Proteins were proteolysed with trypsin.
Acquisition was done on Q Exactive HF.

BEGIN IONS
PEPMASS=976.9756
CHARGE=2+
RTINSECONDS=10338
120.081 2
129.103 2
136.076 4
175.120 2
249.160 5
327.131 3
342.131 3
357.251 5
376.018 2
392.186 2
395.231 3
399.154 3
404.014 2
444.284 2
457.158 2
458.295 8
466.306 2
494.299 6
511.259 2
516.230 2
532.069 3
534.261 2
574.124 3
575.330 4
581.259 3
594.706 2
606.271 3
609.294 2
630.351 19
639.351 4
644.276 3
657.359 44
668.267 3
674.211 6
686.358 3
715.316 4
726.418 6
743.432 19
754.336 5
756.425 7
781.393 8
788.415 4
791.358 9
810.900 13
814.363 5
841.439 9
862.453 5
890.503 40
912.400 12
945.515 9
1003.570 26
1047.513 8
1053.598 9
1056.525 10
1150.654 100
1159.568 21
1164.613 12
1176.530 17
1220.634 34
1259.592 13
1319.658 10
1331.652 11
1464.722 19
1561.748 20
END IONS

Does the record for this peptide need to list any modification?
Reportable modification: yes; carbamidomethylation on C8.

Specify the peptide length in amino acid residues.
The peptide is 17 residues long.

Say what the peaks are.
Imm-F at 120.081; y1-H2O at 129.103; Imm-Y at 136.076; a2 at 249.160; PDE internal at 342.131; y3 at 357.251; b3 at 392.186; PDEG internal at 399.154; DPDE internal at 457.158; y4 at 458.295; y6 at 630.351; y7-NH3 at 726.418; y7 at 743.432; y14++ at 781.393; y8 at 890.503; y9 at 1003.570; y11 at 1220.634; y12-H2O at 1331.652; y13 at 1464.722; y14 at 1561.748

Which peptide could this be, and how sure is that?
LYDPDEGC[Carbamidomethyl]IFIGDTPIK
ID confidence: confident, 99%
Alternative assignments: -

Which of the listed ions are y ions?
y3, y4, y6, y7, y8, y9, y11, y13 and y14.

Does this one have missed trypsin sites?
Count: 0.

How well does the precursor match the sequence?
Taking 976.9691 as the calculated m/z, the error equals +6.6 ppm.

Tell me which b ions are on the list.
b3.